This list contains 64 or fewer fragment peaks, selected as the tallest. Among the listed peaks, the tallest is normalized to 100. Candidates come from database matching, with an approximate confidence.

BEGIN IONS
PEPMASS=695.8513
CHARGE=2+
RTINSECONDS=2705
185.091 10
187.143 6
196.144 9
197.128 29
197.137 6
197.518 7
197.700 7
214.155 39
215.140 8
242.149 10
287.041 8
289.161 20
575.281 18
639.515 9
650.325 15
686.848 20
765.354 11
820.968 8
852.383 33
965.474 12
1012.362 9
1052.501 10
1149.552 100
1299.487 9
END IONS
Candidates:
* QLPSLSDVFDNR (99%)
Precursor error: -0.6 ppm
Explained intensity: 72%
Bonds covered: 7 of 11
Source protein: HMG box domain-containing protein (CTHT_0053790, G0SBJ4)
Assigned peaks: {"internal PS": 185.091, "a2": 214.155, "b2": 242.149, "y2": 289.161, "y10^2": 575.281, "y5": 650.325, "precursor-H2O^2": 686.848, "y6": 765.354, "y7": 852.383, "y8": 965.474, "y9": 1052.501, "y10": 1149.552}

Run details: Sample origin: Thermochaetoides thermophila. Mitochondrial complex I was purified from the thermophilic fungus Chaetomium thermophilum for a cryo-EM structure study. A single proteomic run checks the protein composition of the purified complex. Proteolysis was carried out with trypsin. Spectra were acquired by HCD fragmentation; the instrument was Orbitrap Fusion Lumos.